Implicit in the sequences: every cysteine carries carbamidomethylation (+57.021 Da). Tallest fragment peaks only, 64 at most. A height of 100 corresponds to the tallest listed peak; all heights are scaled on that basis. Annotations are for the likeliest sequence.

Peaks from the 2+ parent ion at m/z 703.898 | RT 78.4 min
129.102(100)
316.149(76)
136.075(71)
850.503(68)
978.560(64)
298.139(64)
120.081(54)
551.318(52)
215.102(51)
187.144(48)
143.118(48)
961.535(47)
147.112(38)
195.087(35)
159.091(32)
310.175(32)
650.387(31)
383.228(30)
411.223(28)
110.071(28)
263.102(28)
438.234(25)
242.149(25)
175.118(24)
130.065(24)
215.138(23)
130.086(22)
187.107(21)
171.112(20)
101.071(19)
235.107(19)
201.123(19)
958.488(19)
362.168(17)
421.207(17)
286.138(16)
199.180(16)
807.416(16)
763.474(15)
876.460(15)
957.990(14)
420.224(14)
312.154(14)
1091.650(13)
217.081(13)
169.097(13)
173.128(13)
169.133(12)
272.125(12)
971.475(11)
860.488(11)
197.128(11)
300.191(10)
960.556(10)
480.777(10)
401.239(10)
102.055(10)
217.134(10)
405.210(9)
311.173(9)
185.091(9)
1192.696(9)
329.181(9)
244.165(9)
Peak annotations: 147.112 = y(1) +K, 310.175 = y(2) +Y, 438.234 = y(3) +Q, 551.318 = y(4) +L, 650.387 = y(5) +V, 763.474 = y(6) +L, 850.503 = y(7) +S, 978.560 = y(8) +Q, 1091.650 = y(9) +I, 1192.696 = y(10) +T, 215.102 = b(2) +VD, 316.149 = b(3) +T, 129.102 = y(1)-H2O, 130.086 = y(1)-NH3, 420.224 = y(3)-H2O, 421.207 = y(3)-NH3, 960.556 = y(8)-H2O, 961.535 = y(8)-NH3, 480.777 = y(8)-H2O²⁺, 298.139 = b(3)-H2O, 411.223 = b(4)-H2O, 187.107 = a(2), 173.128 = internal SL-CO, 187.144 = internal TI-CO, 197.128 = internal TI-H2O, 201.123 = internal SL, 215.138 = internal TI, 217.081 = internal DT, 242.149 = internal IQ, 300.191 = internal SLV, 311.173 = internal IQS-H2O, 329.181 = internal IQS, 405.210 = internal LQY, 101.071 = imm Q, 136.075 = imm Y
Best hit: VDTIQSLVLQYK
Conf.: very strong
Other contenders: none found
PTMs: none; Theoretical neutral mass: 1405.7817 Da; Matched intensity: 65%; Backbone bonds with an ion: 10 of 11; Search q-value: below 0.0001; Protein: N-alpha-acetyltransferase 15, NatA auxiliary subunit (A0A7M7Q6R8); Position in protein: 337-348; Organism: Nasonia vitripennis; Measured neutral mass: 1405.781 Da; Order not shown by the fragments: V1-D2

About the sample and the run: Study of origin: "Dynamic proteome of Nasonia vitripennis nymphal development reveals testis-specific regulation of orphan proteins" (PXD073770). organism=Nasonia vitripennis. Digest: trypsin. These spectra were measured on Q Exactive HF.